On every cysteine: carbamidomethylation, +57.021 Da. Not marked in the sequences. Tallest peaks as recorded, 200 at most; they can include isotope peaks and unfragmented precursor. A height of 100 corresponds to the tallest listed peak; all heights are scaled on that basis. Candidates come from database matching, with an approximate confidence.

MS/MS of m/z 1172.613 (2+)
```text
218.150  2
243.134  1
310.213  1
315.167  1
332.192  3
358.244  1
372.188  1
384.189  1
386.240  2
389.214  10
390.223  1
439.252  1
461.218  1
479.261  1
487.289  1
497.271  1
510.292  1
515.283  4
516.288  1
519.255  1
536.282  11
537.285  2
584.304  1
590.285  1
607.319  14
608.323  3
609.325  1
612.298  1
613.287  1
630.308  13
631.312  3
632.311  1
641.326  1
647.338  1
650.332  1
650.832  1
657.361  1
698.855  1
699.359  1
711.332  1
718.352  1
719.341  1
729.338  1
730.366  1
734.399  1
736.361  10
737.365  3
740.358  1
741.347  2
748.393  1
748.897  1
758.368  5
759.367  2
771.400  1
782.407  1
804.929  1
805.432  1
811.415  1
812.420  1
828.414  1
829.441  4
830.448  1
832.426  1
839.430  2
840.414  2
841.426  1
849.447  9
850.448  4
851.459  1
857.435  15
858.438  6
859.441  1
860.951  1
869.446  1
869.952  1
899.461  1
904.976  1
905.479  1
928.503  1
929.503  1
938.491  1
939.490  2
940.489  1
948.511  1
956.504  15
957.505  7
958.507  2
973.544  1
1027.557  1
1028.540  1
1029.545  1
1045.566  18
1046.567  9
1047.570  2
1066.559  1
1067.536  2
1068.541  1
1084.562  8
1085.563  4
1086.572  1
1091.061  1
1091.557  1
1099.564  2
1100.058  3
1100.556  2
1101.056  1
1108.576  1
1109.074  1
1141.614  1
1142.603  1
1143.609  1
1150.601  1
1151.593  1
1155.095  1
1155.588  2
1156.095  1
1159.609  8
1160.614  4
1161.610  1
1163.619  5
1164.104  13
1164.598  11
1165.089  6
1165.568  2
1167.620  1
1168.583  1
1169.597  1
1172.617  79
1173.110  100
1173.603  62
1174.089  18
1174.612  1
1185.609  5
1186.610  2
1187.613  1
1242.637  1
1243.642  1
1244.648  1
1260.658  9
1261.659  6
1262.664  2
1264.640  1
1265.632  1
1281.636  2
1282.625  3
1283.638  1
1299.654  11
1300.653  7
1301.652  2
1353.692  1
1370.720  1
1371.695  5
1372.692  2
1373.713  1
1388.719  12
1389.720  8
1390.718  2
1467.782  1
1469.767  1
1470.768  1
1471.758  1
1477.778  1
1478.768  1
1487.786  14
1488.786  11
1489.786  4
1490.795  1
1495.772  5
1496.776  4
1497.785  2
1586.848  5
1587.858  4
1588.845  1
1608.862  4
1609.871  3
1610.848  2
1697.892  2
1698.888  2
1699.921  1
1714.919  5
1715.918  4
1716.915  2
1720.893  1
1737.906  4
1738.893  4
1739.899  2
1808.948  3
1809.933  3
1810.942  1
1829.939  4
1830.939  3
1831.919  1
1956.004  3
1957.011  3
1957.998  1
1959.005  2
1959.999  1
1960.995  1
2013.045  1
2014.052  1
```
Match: KGSLEDQVVQTNPVLEAFGNAK
Match confidence: very strong
Mods: none | Chemical formula: C102H166N28O35 | Matched intensity: 90% | Bonds covered: 18 of 21 | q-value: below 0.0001 | Neutral mass: 2343.211 Da | Residues whose order the peaks leave open: K1-L4
Matched peaks: y2 +AK at 218.15; y3 +N at 332.19; y4 +G at 389.21; y5 +F at 536.28; y6 +A at 607.32; y7 +E at 736.36; y8 +L at 849.45; y9 +V at 948.51; y10 +P at 1045.57; y11 +N at 1159.61; y12 +T at 1260.66; y13 +Q at 1388.72; y14 +V at 1487.79; y15 +V at 1586.85; y16 +Q at 1714.92; y17 +D at 1829.94; b4 at 386.24; b5 +E at 515.28; b6 +D at 630.31; b7 +Q at 758.37; b8 +V at 857.44; b9 +V at 956.50; b10 +Q at 1084.56; b11 +T at 1185.61; b12 +N at 1299.65; b12 2+ at 650.33; b13 2+ +P at 698.86; b14 +V at 1495.77; b14 2+ at 748.39; b15 +L at 1608.86; b15 2+ at 804.93; b16 +E at 1737.91; b16 2+ at 869.45; b17 +A at 1808.95; b17 2+ at 904.98; b18 +F at 1956.00; b19 +G at 2013.05; b21 2+ +NA at 1099.56; y3-NH3 at 315.17; y4-NH3 at 372.19; y5-NH3 at 519.26; y7-H2O at 718.35; y7-NH3 at 719.34; y8-NH3 at 832.43; y10-H2O at 1027.56; y10-NH3 at 1028.54; y12-H2O at 1242.64; y13-NH3 at 1371.70; y14-H2O at 1469.77; y14-NH3 at 1470.77; y16-NH3 at 1697.89; b5-H2O at 497.27; b6-H2O at 612.30; b6-NH3 at 613.29; b7-H2O at 740.36; b7-NH3 at 741.35; b8-H2O at 839.43; b8-NH3 at 840.41; b9-H2O at 938.49; b10-H2O at 1066.56; b10-NH3 at 1067.54; b11-NH3 at 1168.58; b11-H2O 2+ at 584.30; b12-H2O at 1281.64; b12-NH3 at 1282.63; b12-H2O 2+ at 641.33; a4 at 358.24; a5 at 487.29; a8 at 829.44; a9 at 928.50; a14 at 1467.78; precursor-NH3 2+ at 1164.10; precursor 2+ at 1172.62; LE internal at 243.13; PVL internal at 310.21; PVLE internal at 439.25; PVLEA internal at 510.29; PVLEAF internal at 657.36; b5 iso1 at 516.29; y5 iso1 at 537.29; y6 iso1 at 608.32; y6 iso2 at 609.33; b6 iso1 at 631.31; b6 iso2 at 632.31; b12 2+ iso1 at 650.83; b13 2+ iso1 at 699.36; y7 iso1 at 737.37; b14 2+ iso1 at 748.90; b7 iso1 at 759.37; b15 2+ iso1 at 805.43; a8 iso1 at 830.45; y8 iso1 at 850.45; y8 iso2 at 851.46; b8 iso1 at 858.44; b8 iso2 at 859.44; b16 2+ iso1 at 869.95; b17 2+ iso1 at 905.48; a9 iso1 at 929.50; b9-H2O iso1 at 939.49; b9-H2O iso2 at 940.49; b9 iso1 at 957.51; b9 iso2 at 958.51; y10-NH3 iso1 at 1029.55; y10 iso1 at 1046.57; y10 iso2 at 1047.57; b10-NH3 iso1 at 1068.54; b10 iso1 at 1085.56; b10 iso2 at 1086.57; b21 2+ iso1 at 1100.06; b21 2+ iso2 at 1100.56; b21 2+ iso3 at 1101.06; y11 iso1 at 1160.61; y11 iso2 at 1161.61; precursor-NH3 2+ iso1 at 1164.60; precursor-NH3 2+ iso2 at 1165.09; b11-NH3 iso1 at 1169.60; precursor 2+ iso1 at 1173.11; precursor 2+ iso2 at 1173.60; b11 iso1 at 1186.61; b11 iso2 at 1187.61; y12-H2O iso1 at 1243.64; y12-H2O iso2 at 1244.65; y12 iso1 at 1261.66; y12 iso2 at 1262.66; b12-NH3 iso1 at 1283.64; b12 iso1 at 1300.65; b12 iso2 at 1301.65; y13-NH3 iso1 at 1372.69; y13 iso1 at 1389.72; y13 iso2 at 1390.72; y14 iso1 at 1488.79; y14 iso2 at 1489.79; y14 iso3 at 1490.80; b14 iso1 at 1496.78; b14 iso2 at 1497.79; y15 iso1 at 1587.86; b15 iso1 at 1609.87; y16-NH3 iso1 at 1698.89; y16 iso1 at 1715.92; y16 iso2 at 1716.92; y17 iso1 at 1830.94; b18 iso1 at 1957.01; b18 iso2 at 1958.00; b18 iso3 at 1959.01; b19 iso1 at 2014.05

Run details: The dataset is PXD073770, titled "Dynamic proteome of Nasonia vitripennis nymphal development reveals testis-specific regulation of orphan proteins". Sample species: Nasonia vitripennis. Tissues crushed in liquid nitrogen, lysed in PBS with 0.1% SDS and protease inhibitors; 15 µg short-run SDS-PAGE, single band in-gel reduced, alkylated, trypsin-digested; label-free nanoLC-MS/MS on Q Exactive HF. The protease here was trypsin. Spectra were acquired on Q Exactive HF.